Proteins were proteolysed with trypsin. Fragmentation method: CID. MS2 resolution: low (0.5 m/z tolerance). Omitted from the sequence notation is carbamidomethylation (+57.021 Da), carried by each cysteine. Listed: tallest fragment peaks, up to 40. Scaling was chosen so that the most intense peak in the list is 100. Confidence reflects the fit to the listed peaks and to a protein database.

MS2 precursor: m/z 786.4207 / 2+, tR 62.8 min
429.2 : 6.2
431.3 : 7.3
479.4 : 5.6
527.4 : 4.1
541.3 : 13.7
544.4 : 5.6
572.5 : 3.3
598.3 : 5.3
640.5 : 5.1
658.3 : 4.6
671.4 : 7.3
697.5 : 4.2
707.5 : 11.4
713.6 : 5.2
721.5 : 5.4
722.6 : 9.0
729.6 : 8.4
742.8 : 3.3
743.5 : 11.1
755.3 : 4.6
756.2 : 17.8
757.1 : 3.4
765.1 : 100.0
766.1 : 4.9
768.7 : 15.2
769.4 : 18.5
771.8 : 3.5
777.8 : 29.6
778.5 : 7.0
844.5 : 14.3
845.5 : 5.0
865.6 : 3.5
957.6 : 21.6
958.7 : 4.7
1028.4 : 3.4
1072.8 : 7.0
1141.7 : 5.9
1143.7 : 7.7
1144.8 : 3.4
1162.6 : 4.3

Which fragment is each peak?
431.3 -> y3 +RQK; 544.4 -> y4 +I; 707.5 -> y5 +Y; 844.5 -> y6 +H; 957.6 -> y7 +I; 479.4 -> y7 2+; 1072.8 -> y8 +D; 1143.7 -> y9 +A; 572.5 -> y9 2+; 729.6 -> y12 2+ +SNL; 429.2 -> b4; 865.6 -> b8; 1028.4 -> b9 +Y; 1141.7 -> b10 +I; 527.4 -> y4-NH3; 598.3 -> b6-NH3; 777.8 -> parent-H2O 2+; 845.5 -> y6 M+1; 958.7 -> y7 M+1; 1144.8 -> y9 M+1

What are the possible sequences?
(carb)-ASNLADIHYIRQK
Posterior probability: 0.85
Other contenders: anything else 0.15

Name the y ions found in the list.
y3, y4, y5, y6, y7, y8, y9 and y12.

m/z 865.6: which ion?
That peak, m/z 865.6, is b8: the first 8 residues (ASNLADIH), charge 1+.

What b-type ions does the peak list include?
b4, b8, b9 and b10.